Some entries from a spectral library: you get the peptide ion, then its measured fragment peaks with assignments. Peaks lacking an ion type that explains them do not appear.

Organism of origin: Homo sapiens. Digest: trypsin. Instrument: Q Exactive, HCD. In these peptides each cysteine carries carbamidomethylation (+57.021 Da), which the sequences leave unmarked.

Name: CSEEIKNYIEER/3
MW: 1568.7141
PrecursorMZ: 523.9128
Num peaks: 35
102.055 15 imm E
133.043 52 a1
136.076 56 imm Y
158.092 7 y1-NH3
175.119 42 y1
189.087 7 int SE-CO
217.082 17 int SE
220.075 28 a2
241.082 6 int EE-H2O
242.186 8 int IK
248.070 18 b2
259.092 19 int EE
304.161 53 y2
346.124 17 int SEE
359.102 12 b3-H2O
377.112 13 b3
415.192 8 y3-H2O
433.204 78 y3
476.248 18 y7^2
488.144 9 b4-H2O
506.154 25 b4
532.790 13 y8^2
546.288 58 y4
588.304 10 y9-H2O^2
652.827 7 y10-H2O^2
653.325 11 y10-NH3^2
661.831 13 y10^2
696.837 8 y11-NH3^2
705.348 21 y11^2
709.350 68 y5
806.363 8 y6-NH3
823.393 100 y6
844.349 7 b7-NH3
951.488 31 y7
1064.579 10 y8
Confidence: 0.99

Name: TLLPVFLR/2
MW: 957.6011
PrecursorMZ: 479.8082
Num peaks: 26
120.081 5 imm F
175.119 7 y1
183.149 1 int LP-CO
187.144 69 a2
197.128 5 b2-H2O
211.144 1 int LP
215.139 51 b2
233.165 3 int FL-CO
261.160 5 int FL
271.176 1 y2-NH3
288.202 1 y2
310.212 1 b3-H2O
316.200 19 y5^2
328.223 2 b3
344.196 5 int PVF
372.741 2 y6^2
418.244 4 y3-NH3
429.285 1 y7^2
435.271 11 y3
457.280 2 int LPVF
534.339 10 y4
614.364 4 y5-NH3
631.390 100 y5
727.453 1 y6-NH3
744.475 32 y6
857.559 1 y7
Confidence: 0.99

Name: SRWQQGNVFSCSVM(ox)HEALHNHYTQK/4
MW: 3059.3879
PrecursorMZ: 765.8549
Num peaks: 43
101.071 7 imm Q
110.071 10 imm H
120.081 75 imm F
129.102 21 y1-H2O
147.113 15 y1
227.114 9 b2-NH3
244.140 8 b2
257.161 11 y2-H2O
258.144 12 y2-NH3
275.171 16 y2
376.219 18 y3
420.689 12 b7-NH3^2
429.203 21 b7^2
470.226 8 b8-NH3^2
478.738 33 b8^2
539.281 14 y4
558.278 27 b4
676.340 13 y5
686.335 23 b5
689.337 13 y11^2
730.854 9 y12-CH4SO^2
743.353 49 b6
762.849 13 y12^2
790.386 15 y6
823.903 12 y14-CH4SO^2
840.371 8 b7-NH3
855.905 17 y14^2
857.400 100 b7
903.920 12 y15-CH4SO^2
927.432 12 y7
928.474 37 a8
935.921 21 y15^2
939.432 10 b8-NH3
947.437 32 y16-CH4SO^2
956.469 67 b8
970.430 9 y16-H2O^2
970.927 17 y16-NH3^2
979.435 59 y16^2
1020.967 18 y17-CH4SO^2
1044.461 10 y17-NH3^2
1052.967 40 y17^2
1103.529 13 b9
1111.560 9 y9
Confidence: 0.99

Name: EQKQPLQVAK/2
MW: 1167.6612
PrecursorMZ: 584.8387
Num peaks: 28
101.071 11 imm Q
102.055 9 a1
129.102 94 y1-H2O
130.086 10 y1-NH3
147.113 25 y1
200.139 4 y2-H2O
218.150 25 y2
240.098 15 b2-H2O
241.082 4 b2-NH3
257.161 9 int QK
258.108 11 b2
317.218 12 y3
339.202 16 int QPL
368.192 14 b3-H2O
385.219 9 int QKQ
438.271 12 int PLQV
445.276 11 y4
456.289 13 y8^2
496.251 23 b4-H2O
509.307 4 int PLQVA
514.261 9 b4
575.833 18 precursor-H2O^2
655.413 100 y6
706.386 3 b6-H2O
766.444 24 y7-NH3
783.471 15 y7
834.448 3 b7-H2O
911.565 23 y8
Confidence: 0.99

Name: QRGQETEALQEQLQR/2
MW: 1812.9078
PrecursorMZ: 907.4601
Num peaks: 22
101.071 1 a1
175.119 9 y1
268.140 4 b2-NH3
285.166 4 b2
286.150 2 y2-NH3
416.261 1 y3
527.291 1 y4-NH3
544.320 7 y4
599.289 2 b5
635.804 1 b11^2
829.380 4 b7
898.454 58 precursor-H2O^2
898.949 100 precursor-NH3^2
914.503 2 y7
985.539 6 y8
1013.495 4 b9
1114.580 3 y9
1141.561 3 b10
1215.628 5 y10
1270.597 5 b11
1529.753 8 y13
1639.803 3 b14
Confidence: 0.99

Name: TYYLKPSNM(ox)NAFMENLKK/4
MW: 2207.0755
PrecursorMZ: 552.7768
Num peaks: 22
102.055 4 imm E
104.053 4 imm M
120.081 39 imm F
129.102 69 y1-H2O
130.086 8 y1-NH3
136.076 86 imm Y
147.113 17 y1
237.123 100 a2
265.118 16 b2
275.208 7 y2
375.132 4 int MEN
502.333 5 y4
631.248 4 int PSNM(ox)NA
631.377 10 y5
738.369 8 y13-CH4SO^2
761.855 5 y13-NH3^2
762.418 19 y6
770.367 16 y13^2
834.422 7 y14^2
909.484 20 y7
980.524 6 y8
1094.569 5 y9
Confidence: 0.99